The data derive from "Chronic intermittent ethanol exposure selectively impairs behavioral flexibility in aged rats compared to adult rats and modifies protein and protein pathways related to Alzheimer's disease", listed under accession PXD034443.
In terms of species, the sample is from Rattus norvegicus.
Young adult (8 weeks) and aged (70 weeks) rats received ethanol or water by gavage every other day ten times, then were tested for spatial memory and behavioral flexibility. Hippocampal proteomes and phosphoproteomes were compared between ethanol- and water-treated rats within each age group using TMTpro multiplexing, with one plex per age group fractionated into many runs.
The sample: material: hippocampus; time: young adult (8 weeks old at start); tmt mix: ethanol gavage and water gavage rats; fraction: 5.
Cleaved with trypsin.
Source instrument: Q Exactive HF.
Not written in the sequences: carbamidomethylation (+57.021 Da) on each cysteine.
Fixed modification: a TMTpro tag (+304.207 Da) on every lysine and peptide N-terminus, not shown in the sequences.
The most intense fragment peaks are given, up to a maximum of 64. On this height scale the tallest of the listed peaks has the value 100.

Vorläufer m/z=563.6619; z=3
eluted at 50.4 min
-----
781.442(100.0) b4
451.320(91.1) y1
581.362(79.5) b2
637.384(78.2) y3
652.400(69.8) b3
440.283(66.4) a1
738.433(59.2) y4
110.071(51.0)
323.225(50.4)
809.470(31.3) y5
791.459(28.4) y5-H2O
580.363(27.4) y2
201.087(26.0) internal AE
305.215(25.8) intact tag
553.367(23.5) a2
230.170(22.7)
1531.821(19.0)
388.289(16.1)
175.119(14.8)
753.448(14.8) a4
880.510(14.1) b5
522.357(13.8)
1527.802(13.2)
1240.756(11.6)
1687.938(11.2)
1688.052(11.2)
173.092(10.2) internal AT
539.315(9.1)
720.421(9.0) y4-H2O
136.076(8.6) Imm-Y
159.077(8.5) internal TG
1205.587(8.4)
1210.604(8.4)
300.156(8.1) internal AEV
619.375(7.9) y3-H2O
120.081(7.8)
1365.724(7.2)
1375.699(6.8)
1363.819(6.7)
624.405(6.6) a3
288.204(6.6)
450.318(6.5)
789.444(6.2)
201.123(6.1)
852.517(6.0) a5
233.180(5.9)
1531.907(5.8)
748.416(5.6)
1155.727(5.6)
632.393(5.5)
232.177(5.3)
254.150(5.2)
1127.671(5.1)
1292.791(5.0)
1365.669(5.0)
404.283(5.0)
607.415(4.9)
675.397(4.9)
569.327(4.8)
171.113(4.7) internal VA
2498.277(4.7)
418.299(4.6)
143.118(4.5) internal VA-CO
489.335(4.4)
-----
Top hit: YLAEVATGEK, secure
PTMs: only the fixed ones
Molecular formula: C64[13C]14H127N13[15N]4O23
Calculated monoisotopic mass: 1687.9642 Da
Mass error: -0.2 ppm
Matched intensity: 67%
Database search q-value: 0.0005
Precursor neutral mass: 1687.964 Da
Order not fixed by the main ion series: Y1-L2